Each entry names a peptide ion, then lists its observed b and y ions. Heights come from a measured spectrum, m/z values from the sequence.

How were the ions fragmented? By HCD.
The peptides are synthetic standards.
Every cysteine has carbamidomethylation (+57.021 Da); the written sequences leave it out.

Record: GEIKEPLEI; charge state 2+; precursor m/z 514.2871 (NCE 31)
132.102	999	y(1)
187.071	337	b(2)
261.145	116	y(2)
300.155	128	b(3)
327.676	93	b(6)++
428.250	151	b(4)
471.281	232	y(4)
557.293	651	b(5)
654.346	395	b(6)
728.419	209	y(6)
767.430	755	b(7)
841.503	186	y(7)
896.472	511	b(8)

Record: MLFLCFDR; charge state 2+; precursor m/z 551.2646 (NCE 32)
175.119	170	y(1)
245.132	360	b(2)
290.146	20	y(2)
299.126	20	y(4)++
355.668	30	y(5)++
392.200	100	b(3)
429.202	40	y(6)++
437.214	90	y(3)
597.245	460	y(4)
710.329	509	y(5)
857.397	999	y(6)
970.482	170	y(7)

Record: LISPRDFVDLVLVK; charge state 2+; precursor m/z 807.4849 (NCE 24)
147.113	370	y(1)
227.175	30	b(2)
246.181	400	y(2)
359.265	360	y(3)
458.334	40	y(4)
522.280	100	b(9)++
571.418	500	y(5)
578.822	320	b(10)++
628.356	999	b(11)++
650.885	40	y(11)++
684.898	569	b(12)++
694.401	90	y(12)++
734.432	180	b(13)++
928.525	40	b(8)
1043.552	529	b(9)
1156.636	190	b(10)
1255.704	400	b(11)
1368.789	380	b(12)
1467.857	200	b(13)

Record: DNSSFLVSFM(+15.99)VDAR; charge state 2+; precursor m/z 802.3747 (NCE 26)
175.119	40	y(1)
230.077	140	b(2)
246.156	130	y(2)
317.109	70	b(3)
361.183	70	y(3)
404.141	40	b(4)
460.251	50	y(4)
551.210	60	b(5)
607.287	80	y(5)
664.294	120	b(6)
754.355	200	y(6)
763.362	80	b(7)
841.387	999	y(7)
940.456	619	y(8)
1053.540	350	y(9)
1200.608	160	y(10)
1287.640	70	y(11)

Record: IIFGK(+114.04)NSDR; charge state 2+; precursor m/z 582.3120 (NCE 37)
175.119	220	y(1)
227.175	130	b(2)
290.146	20	y(2)
377.178	50	y(3)
395.694	20	y(6)++
469.228	50	y(7)++
491.221	150	y(4)
733.359	100	y(5)
790.380	460	y(6)
937.449	999	y(7)
1050.533	100	y(8)

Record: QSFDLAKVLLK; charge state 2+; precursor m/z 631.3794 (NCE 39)
147.113	999	y(1)
216.098	270	b(2)
260.197	669	y(2)
363.166	80	b(3)
373.281	440	y(3)
392.786	90	y(7)++
472.349	370	y(4)
478.193	50	b(4)
600.444	280	y(5)
671.481	519	y(6)
784.565	300	y(7)
790.409	40	b(7)
889.478	40	b(8)
899.592	290	y(8)
1002.562	40	b(9)
1046.661	190	y(9)
1133.693	80	y(10)

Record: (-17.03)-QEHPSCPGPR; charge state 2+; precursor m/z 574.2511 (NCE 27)
175.119	20	y(1)
272.172	10	y(2)
329.193	10	y(3)
378.141	809	b(3)
385.684	110	y(7)++
426.246	170	y(4)
454.214	200	y(8)++
475.194	30	b(4)
562.226	40	b(5)
586.277	70	y(5)
673.309	90	y(6)
722.256	80	b(6)
770.361	999	y(7)
876.331	20	b(8)

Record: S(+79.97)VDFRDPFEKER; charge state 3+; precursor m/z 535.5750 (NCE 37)
175.119	310	y(1)
267.074	20	b(2)
304.162	100	y(2)
354.687	70	y(5)++
403.214	709	y(6)++
432.257	360	y(3)
538.778	90	y(8)++
561.299	669	y(4)
612.312	839	y(9)++
669.826	999	y(10)++
708.367	579	y(5)
719.360	90	y(11)++
800.297	30	b(6)
805.420	350	y(6)
920.447	80	y(7)

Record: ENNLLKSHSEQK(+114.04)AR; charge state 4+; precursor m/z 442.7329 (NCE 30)
175.119	230	y(1)
246.156	470	y(2)
278.147	30	y(6)+++
358.136	40	b(3)
468.749	40	b(8)++
485.247	869	y(7)++
488.294	240	y(3)
512.265	80	b(9)++
528.763	999	y(8)++
546.961	70	y(13)+++
576.786	300	b(10)++
616.353	190	y(4)
640.815	140	b(11)++
712.399	40	b(6)
745.395	230	y(5)
799.431	60	b(7)
832.427	799	y(6)
969.486	60	y(7)

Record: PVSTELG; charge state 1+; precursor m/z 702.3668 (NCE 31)
189.123	190	y(2)
197.128	809	b(2)
284.160	769	b(3)
385.208	320	b(4)
514.251	999	b(5)
627.335	480	b(6)